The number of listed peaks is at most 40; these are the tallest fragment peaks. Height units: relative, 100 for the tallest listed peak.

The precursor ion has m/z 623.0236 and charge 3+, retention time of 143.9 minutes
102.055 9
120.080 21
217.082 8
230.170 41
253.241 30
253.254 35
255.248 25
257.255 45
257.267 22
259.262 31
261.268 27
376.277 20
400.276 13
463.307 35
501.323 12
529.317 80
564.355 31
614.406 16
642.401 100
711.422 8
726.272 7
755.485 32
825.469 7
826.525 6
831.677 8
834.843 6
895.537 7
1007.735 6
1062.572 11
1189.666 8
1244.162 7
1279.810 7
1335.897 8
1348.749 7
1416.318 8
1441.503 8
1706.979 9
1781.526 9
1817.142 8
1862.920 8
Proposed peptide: [TMT6plex]-GLELIASENFTSK[TMT6plex]
Probability correct: 99%
Modified residues: a TMT 6/10/11-plex tag on the N-terminus and a TMT 6/10/11-plex tag on K13
Monoisotopic mass: 1866.0504 Da
Share of listed intensity explained: 57%
Protein: Glycine hydroxymethyltransferase (MGAL_10B012135, A0A8B6D5N5)
Location: 36-48
Taxon: Mytilus galloprovincialis
Fragment assignments: {"y_1": 376.277, "y_2": 463.307, "y_3": 564.355, "y_4": 711.422, "y_5": 825.469, "b_2": 400.276, "b_3": 529.317, "b_4": 642.401, "b_5": 755.485, "b_6": 826.525, "b_7-H2O": 895.537, "a_3": 501.323, "a_4": 614.406, "int SE": 217.082, "imm E": 102.055, "imm F": 120.080, "cleaved tag": 230.170}

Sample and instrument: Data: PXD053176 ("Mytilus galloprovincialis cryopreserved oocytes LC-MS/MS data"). The origin of the sample is Mytilus galloprovincialis. Experimental condition: material: oocytes; multiplexed conditions: seawater control, DMSO 1.5 M, ethylene glycol 1.5 M, each cryoprotectant with flash freezing or monitored slow freezing; fraction: 5. Cleavage enzyme: trypsin. Spectra from LTQ Orbitrap Elite.